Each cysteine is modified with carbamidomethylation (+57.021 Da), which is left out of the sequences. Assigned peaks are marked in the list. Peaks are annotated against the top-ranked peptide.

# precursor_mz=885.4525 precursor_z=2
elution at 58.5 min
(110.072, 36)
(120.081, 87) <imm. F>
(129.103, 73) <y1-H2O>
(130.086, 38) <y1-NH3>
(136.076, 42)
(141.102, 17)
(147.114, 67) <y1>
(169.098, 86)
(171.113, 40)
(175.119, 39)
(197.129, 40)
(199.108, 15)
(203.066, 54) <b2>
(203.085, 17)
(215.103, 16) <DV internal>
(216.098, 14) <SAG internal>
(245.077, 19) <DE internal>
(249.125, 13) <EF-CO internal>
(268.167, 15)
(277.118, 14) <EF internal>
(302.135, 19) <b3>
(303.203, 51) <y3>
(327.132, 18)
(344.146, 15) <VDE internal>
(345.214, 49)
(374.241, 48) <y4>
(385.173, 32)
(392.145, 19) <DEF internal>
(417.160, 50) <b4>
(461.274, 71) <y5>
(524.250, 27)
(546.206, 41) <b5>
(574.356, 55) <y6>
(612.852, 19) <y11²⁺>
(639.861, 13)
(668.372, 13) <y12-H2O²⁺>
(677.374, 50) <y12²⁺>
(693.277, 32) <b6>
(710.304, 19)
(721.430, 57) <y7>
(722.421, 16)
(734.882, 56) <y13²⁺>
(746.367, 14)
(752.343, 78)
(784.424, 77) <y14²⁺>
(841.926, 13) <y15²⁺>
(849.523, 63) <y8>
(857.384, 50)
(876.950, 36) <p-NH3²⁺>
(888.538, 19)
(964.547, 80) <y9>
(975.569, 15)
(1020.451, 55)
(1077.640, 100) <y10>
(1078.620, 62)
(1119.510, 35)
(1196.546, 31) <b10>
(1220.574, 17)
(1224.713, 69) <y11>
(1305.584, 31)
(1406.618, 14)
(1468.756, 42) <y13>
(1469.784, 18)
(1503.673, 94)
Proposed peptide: SDVDEFLDKFLSAGVK
Estimated confidence: very strong, 99%
Next best: none found
PTMs: none
Chemical formula: C80H124N18O27
Monoisotopic mass: 1768.8883 Da
Precursor error: +1.2 ppm
Backbone bonds with an ion: 14 of 15
Species: Homo sapiens
Observed mass: 1768.890 Da

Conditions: Organism: Homo sapiens. Ions fragmented via HCD.